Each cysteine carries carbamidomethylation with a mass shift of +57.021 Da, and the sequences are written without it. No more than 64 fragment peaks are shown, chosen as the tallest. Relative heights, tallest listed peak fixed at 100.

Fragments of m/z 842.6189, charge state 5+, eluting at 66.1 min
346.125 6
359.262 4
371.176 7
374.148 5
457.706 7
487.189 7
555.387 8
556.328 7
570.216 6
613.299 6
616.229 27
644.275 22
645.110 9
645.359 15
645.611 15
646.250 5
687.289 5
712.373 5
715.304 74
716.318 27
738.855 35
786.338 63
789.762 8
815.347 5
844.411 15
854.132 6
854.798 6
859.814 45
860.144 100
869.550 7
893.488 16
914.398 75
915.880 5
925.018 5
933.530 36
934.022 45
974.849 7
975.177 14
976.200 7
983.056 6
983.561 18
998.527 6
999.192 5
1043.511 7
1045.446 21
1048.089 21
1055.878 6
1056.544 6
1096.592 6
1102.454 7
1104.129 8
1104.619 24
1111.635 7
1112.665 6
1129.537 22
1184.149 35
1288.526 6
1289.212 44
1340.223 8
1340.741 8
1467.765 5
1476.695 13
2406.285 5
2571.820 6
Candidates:
1) AHDYEVAQMGNADETPICLEVPSRVTVDNQGEKPVLVK - 0.99
Modified residues: only the fixed ones
Chemical formula: C180H290N50O62S2
Mass error: +1.5 ppm
Backbone bonds with an ion: 19 of 37
Precursor neutral mass: 4208.058 Da
Matched peaks: 346.125 internal DET, 359.262 y3, 371.176 internal PIC, 374.148 internal MGNA, 457.706 b8(2+), 487.189 b4, 555.387 y5, 556.328 y10(2+), 613.299 internal PICLE, 616.229 b5, 644.275 b12(2+), 712.373 internal PICLEV, 715.304 b6, 786.338 b7, 789.762 y21(3+), 859.814 y23(3+), 860.144 y23(3+) M+1, 869.550 y8, 893.488 y24(3+), 914.398 b8, 925.018 y17-NH3(2+), 933.530 y17(2+), 974.849 y26(3+), 975.177 y26(3+) M+1, 983.056 y18(2+), 998.527 y27(3+), 1045.446 b9, 1102.454 b10, 1104.129 y20(2+), 1111.635 y10, 1184.149 y21(2+), 1289.212 y23(2+)

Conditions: The sample was obtained from Homo sapiens. Digest: trypsin. Method used for fragmentation: HCD.